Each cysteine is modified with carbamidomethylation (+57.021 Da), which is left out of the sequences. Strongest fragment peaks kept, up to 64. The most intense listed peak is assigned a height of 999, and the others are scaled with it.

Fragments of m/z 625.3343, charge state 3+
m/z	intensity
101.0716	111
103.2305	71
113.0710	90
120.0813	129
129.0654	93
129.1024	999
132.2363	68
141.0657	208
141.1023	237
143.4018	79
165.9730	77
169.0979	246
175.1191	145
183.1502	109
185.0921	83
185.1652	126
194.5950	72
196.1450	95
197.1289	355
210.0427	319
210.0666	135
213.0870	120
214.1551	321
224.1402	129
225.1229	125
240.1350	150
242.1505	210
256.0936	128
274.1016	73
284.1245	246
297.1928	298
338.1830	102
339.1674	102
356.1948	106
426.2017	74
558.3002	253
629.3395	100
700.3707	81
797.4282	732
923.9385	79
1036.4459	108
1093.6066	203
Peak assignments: 101.0716: a1; 175.1191: y1; 214.1551: a2; 224.1402: b2-H2O; 225.1229: b2-NH3; 240.1350: internal AAP; 242.1505: b2; 284.1245: internal PDA; 297.1928: internal PAK; 338.1830: b3-H2O; 339.1674: b3-NH3; 356.1948: b3; 426.2017: internal PDAAA; 558.3002: y6; 629.3395: y7; 700.3707: y8; 797.4282: y9; 1093.6066: y12
Rank 1: QLNPDAAAPAKPAAPAGTGR
Conf.: good, 90%
Modified residues: none
Molecular formula: C80H132N26O26
Theoretical neutral mass: 1872.9806 Da
Precursor mass error: +0.2 ppm
Intensity explained: 46%
Bonds covered: 8 of 19
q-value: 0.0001
Species: Cupriavidus necator
Neutral mass: 1872.981 Da

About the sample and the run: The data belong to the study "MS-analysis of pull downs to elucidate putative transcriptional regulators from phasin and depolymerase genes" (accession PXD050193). Biological source: Cupriavidus necator H16. Biotinylated promoter DNA on streptavidin magnetic beads pulled down proteins from French-press lysates. Eluates were separated by SDS-PAGE, then in-gel reduced, alkylated and trypsin-digested, and desalted on C18 StageTips. Analysis used a 50 cm C18 nanoLC column on a Q Exactive HF, DDA top10 HCD. Sample details: strain: Re2058/pCB113 (derived from H16); material: promoter pull-down eluate from crude protein extract; medium: mineral salts medium with canola oil and urea; treatment: promoter DNA pull-down. Peptides were produced with trypsin as the protease. Source instrument: Q Exactive HF. Fragments with a clear isotope pattern were recalculated as singly charged ions.